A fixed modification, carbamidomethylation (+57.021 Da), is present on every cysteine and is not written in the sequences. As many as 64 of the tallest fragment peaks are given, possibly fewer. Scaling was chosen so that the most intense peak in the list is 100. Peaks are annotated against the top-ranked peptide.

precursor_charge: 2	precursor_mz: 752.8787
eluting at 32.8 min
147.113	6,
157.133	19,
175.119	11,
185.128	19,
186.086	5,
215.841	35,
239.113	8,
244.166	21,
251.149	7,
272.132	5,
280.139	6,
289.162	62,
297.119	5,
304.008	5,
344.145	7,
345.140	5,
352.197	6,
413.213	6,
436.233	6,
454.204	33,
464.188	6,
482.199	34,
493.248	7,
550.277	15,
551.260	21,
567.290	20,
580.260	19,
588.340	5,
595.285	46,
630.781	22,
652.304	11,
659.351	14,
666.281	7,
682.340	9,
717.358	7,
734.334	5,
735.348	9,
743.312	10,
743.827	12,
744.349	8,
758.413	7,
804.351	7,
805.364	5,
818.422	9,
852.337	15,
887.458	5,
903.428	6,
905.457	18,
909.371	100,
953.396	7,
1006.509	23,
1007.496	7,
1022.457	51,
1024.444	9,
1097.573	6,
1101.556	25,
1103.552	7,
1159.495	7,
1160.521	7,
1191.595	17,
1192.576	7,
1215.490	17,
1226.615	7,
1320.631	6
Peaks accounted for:
* 147.113 = y1
* 244.166 = y2
* 588.340 = y6
* 818.422 = y8
* 905.457 = y9
* 1006.509 = y10
* 1191.595 = y12
* 1320.631 = y13
* 717.358 = y14++
* 185.128 = b2
* 887.458 = y9-H2O
* 652.304 = y13-NH3++
* 157.133 = a2
Best hit: ALEGQTSTESSGLPK
Conf.: very high
Modifications: none | Elemental formula: C62H105N17O26 | Theoretical neutral mass: 1503.7417 Da | Precursor error: +0.8 ppm | Intensity explained: 18% | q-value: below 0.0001 | From protein: SH3 domain containing 19 (SH3D19, A0AAA9S1V3) | Species: Bos taurus | Measured neutral mass: 1503.743 Da | Residues whose order the peaks leave open: G4-Q5, T8-E9, S10-L13

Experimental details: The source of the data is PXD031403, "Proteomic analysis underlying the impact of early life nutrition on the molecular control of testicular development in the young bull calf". Origin (species): Bos taurus. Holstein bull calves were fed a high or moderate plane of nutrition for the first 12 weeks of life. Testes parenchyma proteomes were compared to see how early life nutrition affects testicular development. Conditions of this sample: material: testes parenchyma. The protease used was trypsin. The fragmentation method was HCD, and the measurements were made on Q Exactive.